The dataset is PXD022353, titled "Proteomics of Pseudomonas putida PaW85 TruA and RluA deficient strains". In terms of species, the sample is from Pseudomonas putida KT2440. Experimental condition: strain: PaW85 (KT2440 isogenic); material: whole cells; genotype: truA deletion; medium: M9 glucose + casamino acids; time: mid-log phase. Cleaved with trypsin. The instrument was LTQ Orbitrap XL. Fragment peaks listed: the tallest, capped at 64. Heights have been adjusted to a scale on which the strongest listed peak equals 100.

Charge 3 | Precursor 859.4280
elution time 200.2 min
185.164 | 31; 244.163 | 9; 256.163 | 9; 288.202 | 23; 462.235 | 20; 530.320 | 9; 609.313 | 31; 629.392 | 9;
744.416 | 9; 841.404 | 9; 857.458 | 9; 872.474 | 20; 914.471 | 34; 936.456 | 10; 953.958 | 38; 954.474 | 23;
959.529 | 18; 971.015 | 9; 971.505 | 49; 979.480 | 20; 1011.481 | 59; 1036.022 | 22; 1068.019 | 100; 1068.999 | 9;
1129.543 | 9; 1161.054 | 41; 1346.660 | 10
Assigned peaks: 256.163: b3, 288.202: y2, 530.320: y4, 629.392: y5, 744.416: y6, 872.474: y7, 953.958: y16^2, 979.480: y17-64^2, 1011.481: y17^2, 1036.022: y18-64^2, 1068.019: y18^2, 1161.054: y19^2
Top hit: AALWLDGREPGLYDM[Oxidation]QDVLELR
Chance of being right: 0.90
Mods: oxidation on M15
Calculated monoisotopic mass: 2575.2741 Da
Cleavages seen: 9 of 21
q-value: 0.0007
Protein: 4-hydroxy-tetrahydrodipicolinate reductase (dapB, Q88DU4)
Protein positions: 246-267